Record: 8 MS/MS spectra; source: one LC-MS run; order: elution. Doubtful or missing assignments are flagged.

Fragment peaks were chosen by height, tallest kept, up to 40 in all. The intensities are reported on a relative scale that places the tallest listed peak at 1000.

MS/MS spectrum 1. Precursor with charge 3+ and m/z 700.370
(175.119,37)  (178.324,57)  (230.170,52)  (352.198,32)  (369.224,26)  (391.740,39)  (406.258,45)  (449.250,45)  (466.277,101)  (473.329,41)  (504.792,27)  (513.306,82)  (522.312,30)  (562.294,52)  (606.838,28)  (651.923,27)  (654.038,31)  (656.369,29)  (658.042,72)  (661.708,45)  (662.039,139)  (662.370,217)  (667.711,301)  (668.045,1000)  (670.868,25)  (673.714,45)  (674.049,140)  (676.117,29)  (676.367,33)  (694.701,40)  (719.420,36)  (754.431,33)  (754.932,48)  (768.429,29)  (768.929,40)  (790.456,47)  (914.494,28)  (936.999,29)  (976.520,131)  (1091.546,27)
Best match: (tmt)-LRRS(ph)SVN(deam)GEAGPVPPPR
Certainty: probable
Labelled peaks:
- y1, 175.119
- whole tag, 230.170
- y3-NH3, 352.198
- y3, 369.224
- b5-H3PO4++, 406.258
- y4-NH3, 449.250
- y4, 466.277
- b7-H3PO4++, 513.306
- b7++, 562.294
- parent-H3PO4+++, 667.711
- parent-NH3+++, 694.701
- y7, 719.420
- b13-H3PO4++, 768.429
- b13-H3PO4++ iso1, 768.929
- y8, 790.456
- y10, 976.520
- y11, 1091.546

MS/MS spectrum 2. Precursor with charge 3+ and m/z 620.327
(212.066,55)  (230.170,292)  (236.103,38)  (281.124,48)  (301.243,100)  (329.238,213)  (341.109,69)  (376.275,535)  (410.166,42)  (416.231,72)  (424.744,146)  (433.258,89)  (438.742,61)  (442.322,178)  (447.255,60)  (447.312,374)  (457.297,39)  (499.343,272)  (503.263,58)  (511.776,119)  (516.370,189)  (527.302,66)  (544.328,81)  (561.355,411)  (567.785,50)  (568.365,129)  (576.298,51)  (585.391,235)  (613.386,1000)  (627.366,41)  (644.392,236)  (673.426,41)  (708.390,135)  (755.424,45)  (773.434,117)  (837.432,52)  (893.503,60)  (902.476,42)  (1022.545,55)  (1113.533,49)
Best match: (tmt)-VLGNPS(-h2o)NEEM(ox)NAK(tmt)
Certainty: probable
Labelled peaks:
- whole tag, 230.170
- internal NPS(-h2o), 281.124
- a1, 301.243
- b1, 329.238
- y1, 376.275
- internal PS(-h2o)NE, 410.166
- b2, 442.322
- y2, 447.312
- b3, 499.343
- y3-NH3, 544.328
- y3, 561.355
- a4, 585.391
- b4, 613.386
- y4-CH4SO, 644.392
- y4, 708.390
- y5-CH4SO, 773.434
- y5, 837.432
- b7, 893.503
- y6-CH4SO, 902.476
- b8, 1022.545

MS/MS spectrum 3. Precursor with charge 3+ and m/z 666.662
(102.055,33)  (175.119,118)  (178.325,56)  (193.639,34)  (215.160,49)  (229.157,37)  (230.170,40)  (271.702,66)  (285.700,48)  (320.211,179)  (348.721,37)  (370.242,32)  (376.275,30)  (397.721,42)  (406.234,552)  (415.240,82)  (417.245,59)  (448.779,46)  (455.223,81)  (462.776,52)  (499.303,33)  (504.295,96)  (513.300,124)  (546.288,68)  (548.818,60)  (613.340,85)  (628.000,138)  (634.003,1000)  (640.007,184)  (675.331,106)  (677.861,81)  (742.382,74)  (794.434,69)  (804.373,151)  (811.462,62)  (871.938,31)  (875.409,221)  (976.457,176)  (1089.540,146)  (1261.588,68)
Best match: (tmt)-RAIS(ph)GDLTAEEELER
Certainty: secure
Labelled peaks:
- imm E, 102.055
- y1, 175.119
- b1++, 193.639
- b2++, 229.157
- whole tag, 230.170
- b3++, 285.700
- b4-H3PO4++, 320.211
- b5-H3PO4++, 348.721
- b6-H3PO4++, 406.234
- y3, 417.245
- b6++, 455.223
- b7-H3PO4++, 462.776
- b8-H3PO4++, 513.300
- y4, 546.288
- b9-H3PO4++, 548.818
- b10-H3PO4++, 613.340
- parent-H3PO4+++, 634.003
- y5, 675.331
- b11-H3PO4++, 677.861
- b12-H3PO4++, 742.382
- y6, 804.373
- b6-H3PO4, 811.462
- y7, 875.409
- y8, 976.457
- y9, 1089.540
- y11, 1261.588

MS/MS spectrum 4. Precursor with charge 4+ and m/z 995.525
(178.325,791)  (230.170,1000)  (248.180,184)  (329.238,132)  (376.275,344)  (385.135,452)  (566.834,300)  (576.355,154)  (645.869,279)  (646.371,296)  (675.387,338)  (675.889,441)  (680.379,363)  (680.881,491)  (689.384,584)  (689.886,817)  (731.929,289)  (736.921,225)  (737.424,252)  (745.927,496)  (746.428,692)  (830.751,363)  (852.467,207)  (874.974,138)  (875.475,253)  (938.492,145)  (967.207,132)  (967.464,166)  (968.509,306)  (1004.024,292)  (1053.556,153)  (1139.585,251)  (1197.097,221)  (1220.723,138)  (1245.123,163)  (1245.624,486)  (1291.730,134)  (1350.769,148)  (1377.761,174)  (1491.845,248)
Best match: (tmt)-VTK(tmt)SEEASSLPN(deam)GDVAGEAEGAAEGTEK(tmt)AEK(tmt)
Certainty: probable
Labelled peaks:
- whole tag, 230.170
- b1, 329.238
- y1, 376.275
- internal PN(deam)GD, 385.135
- b6++, 566.834
- y3, 576.355
- b8++, 645.869
- b8++ iso1, 646.371
- y8++, 675.387
- y8++ iso1, 675.889
- b9-H2O++, 680.379
- b9-H2O++ iso1, 680.881
- b9++, 689.384
- b9++ iso1, 689.886
- b10-H2O++, 736.921
- b10-H2O++ iso1, 737.424
- b10++, 745.927
- y10++, 746.428
- y13++, 874.974
- y13++ iso1, 875.475
- y7, 1220.723
- y21++, 1245.123
- b9, 1377.761
- y10, 1491.845

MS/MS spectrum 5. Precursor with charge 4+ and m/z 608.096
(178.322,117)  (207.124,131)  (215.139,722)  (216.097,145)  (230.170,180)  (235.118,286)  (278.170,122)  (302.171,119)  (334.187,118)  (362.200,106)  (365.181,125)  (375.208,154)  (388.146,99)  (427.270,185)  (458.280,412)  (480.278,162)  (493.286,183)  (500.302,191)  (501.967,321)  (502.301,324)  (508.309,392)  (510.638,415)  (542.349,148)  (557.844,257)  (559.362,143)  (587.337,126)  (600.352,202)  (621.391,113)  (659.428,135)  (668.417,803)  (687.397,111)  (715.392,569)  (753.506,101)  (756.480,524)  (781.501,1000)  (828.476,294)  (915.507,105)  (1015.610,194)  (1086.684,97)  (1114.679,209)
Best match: (tmt)-EVPLLPHVPPTS(ph)PPK(tmt)SPV
Certainty: probable
Alternatives: (tmt)-EVPLLPHVPPT(ph)SPPK(tmt)SPV [outside chance]
The fragments leave the site open.
Labelled peaks (first sequence):
- internal PH-CO, 207.124
- y2, 215.139
- whole tag, 230.170
- internal PH, 235.118
- y3, 302.171
- internal PHV, 334.187
- y6++, 427.270
- b2, 458.280
- b7++, 508.309
- internal PK(tmt)S, 542.349
- b8++, 557.844
- y4, 659.428
- b4, 668.417
- a5, 753.506
- y5, 756.480
- b5, 781.501
- b7, 1015.610
- a8, 1086.684
- b8, 1114.679

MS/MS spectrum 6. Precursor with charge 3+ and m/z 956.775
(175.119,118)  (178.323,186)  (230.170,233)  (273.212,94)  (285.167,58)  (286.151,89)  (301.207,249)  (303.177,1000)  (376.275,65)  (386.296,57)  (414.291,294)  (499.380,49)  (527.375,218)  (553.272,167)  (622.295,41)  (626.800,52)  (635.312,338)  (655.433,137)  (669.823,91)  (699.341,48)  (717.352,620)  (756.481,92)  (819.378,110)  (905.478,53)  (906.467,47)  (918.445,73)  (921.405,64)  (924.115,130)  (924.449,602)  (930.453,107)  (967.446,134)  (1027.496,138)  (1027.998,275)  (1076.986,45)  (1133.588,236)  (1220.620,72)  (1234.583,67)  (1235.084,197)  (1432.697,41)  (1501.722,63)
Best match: (tmt)-ALIQTC(mmts)LN(deam)S(ph)PDSPPRSDPTTDQR
Certainty: probable
Labelled peaks:
- y1, 175.119
- whole tag, 230.170
- a1, 273.212
- y2-H2O, 285.167
- y2-NH3, 286.151
- b1, 301.207
- y2, 303.177
- a2, 386.296
- b2, 414.291
- a3, 499.380
- b3, 527.375
- internal PPRSD, 553.272
- y11-NH3++, 626.800
- y11++, 635.312
- b4, 655.433
- y12-H2O++, 669.823
- y6-H2O, 699.341
- y6, 717.352
- b5, 756.481
- y15-H3PO4++, 819.378
- b6, 905.478
- parent-H3PO4+++, 924.115
- b17-H3PO4++, 1027.496
- b17-H3PO4++ iso1, 1027.998
- b8, 1133.588
- b21-H3PO4++, 1234.583
- b12-H3PO4, 1501.722

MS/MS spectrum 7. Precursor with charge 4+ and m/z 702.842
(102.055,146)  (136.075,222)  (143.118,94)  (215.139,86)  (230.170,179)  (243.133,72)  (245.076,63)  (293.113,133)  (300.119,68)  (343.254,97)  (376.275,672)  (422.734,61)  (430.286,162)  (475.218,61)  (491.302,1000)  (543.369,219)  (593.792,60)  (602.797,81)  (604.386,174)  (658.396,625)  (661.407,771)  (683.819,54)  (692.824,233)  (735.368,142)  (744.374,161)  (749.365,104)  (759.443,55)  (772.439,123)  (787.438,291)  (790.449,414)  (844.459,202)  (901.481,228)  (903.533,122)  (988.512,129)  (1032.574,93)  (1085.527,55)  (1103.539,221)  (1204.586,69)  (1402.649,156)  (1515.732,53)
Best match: (tmt)-LSLDEGGSDTES(ph)LYEIEGLN(deam)K(tmt)
Certainty: probable
Labelled peaks:
- imm E, 102.055
- imm Y, 136.075
- internal EI-CO, 215.139
- whole tag, 230.170
- internal EI, 243.133
- internal DE, 245.076
- internal YE, 293.113
- b1, 343.254
- y1, 376.275
- b2, 430.286
- y2, 491.302
- b3, 543.369
- y3, 604.386
- b4, 658.396
- y4, 661.407
- a5, 759.443
- y5-H2O, 772.439
- b5, 787.438
- y5, 790.449
- b6, 844.459
- b7, 901.481
- y6, 903.533
- b8, 988.512
- y7, 1032.574
- b9-H2O, 1085.527
- b9, 1103.539
- b10, 1204.586
- b12-H3PO4, 1402.649
- b13-H3PO4, 1515.732

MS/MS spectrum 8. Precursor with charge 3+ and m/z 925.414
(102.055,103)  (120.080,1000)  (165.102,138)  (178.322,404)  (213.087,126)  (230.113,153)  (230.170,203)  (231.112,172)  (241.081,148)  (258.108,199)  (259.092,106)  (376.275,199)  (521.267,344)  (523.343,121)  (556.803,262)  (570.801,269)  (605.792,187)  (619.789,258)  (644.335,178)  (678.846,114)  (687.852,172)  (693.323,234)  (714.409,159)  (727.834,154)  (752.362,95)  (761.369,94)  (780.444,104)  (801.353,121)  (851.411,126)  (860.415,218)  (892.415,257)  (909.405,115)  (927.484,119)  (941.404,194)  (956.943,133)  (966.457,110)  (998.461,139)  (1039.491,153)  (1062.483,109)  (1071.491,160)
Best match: (tmt)-RAGAEGSS(ph)NVFSM(ox)FDQTQIQEF
Certainty: uncertain
Alternatives: (tmt)-RAGAEGS(ph)SNVFSM(ox)FDQTQIQEF [uncertain]
The fragments leave the site open.
Labelled peaks (first sequence):
- imm E, 102.055
- imm F, 120.080
- internal QT, 230.113
- whole tag, 230.170
- internal QE, 258.108
- b9-H3PO4++, 521.267
- b10-H3PO4++, 570.801
- b10++, 619.789
- b11-H3PO4++, 644.335
- b12-H3PO4++, 687.852
- b11++, 693.323
- b5, 714.409
- b12-H2O++, 727.834
- b13-H3PO4++, 761.369
- b13-H2O++, 801.353
- b15-H3PO4++, 892.415
- b8-H3PO4, 927.484
- b15++, 941.404

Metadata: The sample under study is from Mus musculus. Experimental condition: strain: C57BL/6J; material: quadriceps muscle; extract: TiO2 phosphopeptide enrichment (acetyl-lysine flow-through); sex: female; mixed groups: young, aged, aged + Corylin, pooled reference. Digestion: trypsin. Spectrometer: Orbitrap Fusion Lumos.